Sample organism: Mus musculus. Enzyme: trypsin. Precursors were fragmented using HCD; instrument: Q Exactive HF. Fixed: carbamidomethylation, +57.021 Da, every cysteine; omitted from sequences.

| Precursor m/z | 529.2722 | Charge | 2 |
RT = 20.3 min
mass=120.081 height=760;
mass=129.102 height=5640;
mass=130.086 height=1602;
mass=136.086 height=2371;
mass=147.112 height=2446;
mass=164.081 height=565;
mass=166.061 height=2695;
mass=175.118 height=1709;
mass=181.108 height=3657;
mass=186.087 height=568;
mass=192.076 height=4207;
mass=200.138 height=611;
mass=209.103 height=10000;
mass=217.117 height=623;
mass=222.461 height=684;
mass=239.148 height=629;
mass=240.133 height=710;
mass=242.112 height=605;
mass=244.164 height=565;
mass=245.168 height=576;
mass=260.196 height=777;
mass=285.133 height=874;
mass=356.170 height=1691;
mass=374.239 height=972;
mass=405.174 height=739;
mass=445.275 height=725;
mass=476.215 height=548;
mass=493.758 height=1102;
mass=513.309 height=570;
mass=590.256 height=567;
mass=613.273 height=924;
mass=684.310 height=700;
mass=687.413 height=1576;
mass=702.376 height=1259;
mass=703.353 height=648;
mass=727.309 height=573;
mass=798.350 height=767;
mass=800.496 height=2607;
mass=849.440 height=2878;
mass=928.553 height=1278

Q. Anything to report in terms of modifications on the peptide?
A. None.

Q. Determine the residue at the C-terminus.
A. Lysine (K).

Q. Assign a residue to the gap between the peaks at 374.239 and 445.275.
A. The residue mass of alanine (A) is 71.037, which matches the gap of 71.036.

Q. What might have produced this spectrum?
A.
- AHFEQANIK (prob. 99%)

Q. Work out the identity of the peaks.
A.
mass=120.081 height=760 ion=imm. F;
mass=129.102 height=5640 ion=y1-H2O;
mass=130.086 height=1602 ion=y1-NH3;
mass=136.086 height=2371 ion=unknown;
mass=147.112 height=2446 ion=y1;
mass=164.081 height=565 ion=unknown;
mass=166.061 height=2695 ion=unknown;
mass=175.118 height=1709 ion=unknown;
mass=181.108 height=3657 ion=a2;
mass=186.087 height=568 ion=internal AN;
mass=192.076 height=4207 ion=unknown;
mass=200.138 height=611 ion=unknown;
mass=209.103 height=10000 ion=b2;
mass=217.117 height=623 ion=unknown;
mass=222.461 height=684 ion=unknown;
mass=239.148 height=629 ion=unknown;
mass=240.133 height=710 ion=unknown;
mass=242.112 height=605 ion=unknown;
mass=244.164 height=565 ion=unknown;
mass=245.168 height=576 ion=unknown;
mass=260.196 height=777 ion=y2;
mass=285.133 height=874 ion=internal HF;
mass=356.170 height=1691 ion=b3;
mass=374.239 height=972 ion=y3;
mass=405.174 height=739 ion=internal FEQ;
mass=445.275 height=725 ion=y4;
mass=476.215 height=548 ion=internal FEQA;
mass=493.758 height=1102 ion=y8²⁺;
mass=513.309 height=570 ion=unknown;
mass=590.256 height=567 ion=unknown;
mass=613.273 height=924 ion=b5;
mass=684.310 height=700 ion=b6;
mass=687.413 height=1576 ion=unknown;
mass=702.376 height=1259 ion=y6;
mass=703.353 height=648 ion=unknown;
mass=727.309 height=573 ion=unknown;
mass=798.350 height=767 ion=b7;
mass=800.496 height=2607 ion=unknown;
mass=849.440 height=2878 ion=y7;
mass=928.553 height=1278 ion=unknown

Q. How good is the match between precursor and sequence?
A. The theoretical value, m/z 529.2749, yields a relative error of -5.1 ppm.

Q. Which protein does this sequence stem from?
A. Nuclear pore complex protein Nup54 (Nup54, Q8BTS4), residues 266 to 274.

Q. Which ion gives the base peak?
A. m/z 209.103 is identified as b2, representing the first 2 residues (AH), charge 1+.